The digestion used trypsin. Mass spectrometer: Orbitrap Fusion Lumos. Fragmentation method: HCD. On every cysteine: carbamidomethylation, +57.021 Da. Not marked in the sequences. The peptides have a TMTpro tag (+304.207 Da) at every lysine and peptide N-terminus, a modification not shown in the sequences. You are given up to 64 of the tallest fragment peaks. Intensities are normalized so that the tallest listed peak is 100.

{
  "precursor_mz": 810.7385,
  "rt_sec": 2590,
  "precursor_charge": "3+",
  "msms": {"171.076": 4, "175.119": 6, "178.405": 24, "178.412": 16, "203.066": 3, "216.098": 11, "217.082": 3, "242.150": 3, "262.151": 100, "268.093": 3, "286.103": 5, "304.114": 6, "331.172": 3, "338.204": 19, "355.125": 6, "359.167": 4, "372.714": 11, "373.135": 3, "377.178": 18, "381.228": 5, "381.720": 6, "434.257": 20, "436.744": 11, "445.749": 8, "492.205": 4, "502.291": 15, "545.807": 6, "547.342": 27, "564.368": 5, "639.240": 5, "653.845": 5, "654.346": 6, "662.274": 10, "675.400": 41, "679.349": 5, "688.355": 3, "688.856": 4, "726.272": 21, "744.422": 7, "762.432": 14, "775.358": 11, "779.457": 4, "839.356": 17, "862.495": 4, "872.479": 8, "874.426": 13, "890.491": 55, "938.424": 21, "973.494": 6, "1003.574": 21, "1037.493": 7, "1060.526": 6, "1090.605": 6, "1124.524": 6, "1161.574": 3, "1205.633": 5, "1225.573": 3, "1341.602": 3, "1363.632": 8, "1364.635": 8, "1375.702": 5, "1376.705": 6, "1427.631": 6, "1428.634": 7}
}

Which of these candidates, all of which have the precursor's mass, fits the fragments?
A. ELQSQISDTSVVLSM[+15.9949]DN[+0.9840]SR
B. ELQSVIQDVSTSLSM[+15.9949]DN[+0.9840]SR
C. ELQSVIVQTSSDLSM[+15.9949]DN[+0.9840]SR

Pick A, ELQSQISDTSVVLSM[+15.9949]DN[+0.9840]SR.

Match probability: 99%
Matched peaks: 175.12: y(1); 203.07: int. SD; 216.10: int. QS; 217.08: int. DT; 242.15: int. LQ; 262.15: y(2); 286.10: int. SDT-18; 304.11: int. SDT; 355.13: y(6)-17^2; 359.17: y(3)-18; 377.18: y(3); 434.26: b(1); 492.21: y(4); 547.34: b(2); 639.24: y(5); 662.27: y(6)-64; 675.40: b(3); 726.27: y(6); 744.42: b(4)-18; 762.43: b(4); 775.36: y(7)-64; 839.36: y(7); 862.50: a(5); 872.48: b(5)-18; 874.43: y(8)-64; 890.49: b(5); 938.42: y(8); 973.49: y(9)-64; 1003.57: b(6); 1037.49: y(9); 1060.53: y(10)-64; 1090.61: b(7); 1124.52: y(10); 1161.57: y(11)-64; 1205.63: b(8); 1225.57: y(11); 1363.63: y(13)-64; 1364.64: y(13)-64 iso1; 1375.70: b(10)-18; 1376.71: b(10)-18 iso1; 1427.63: y(13); 1428.63: y(13) iso1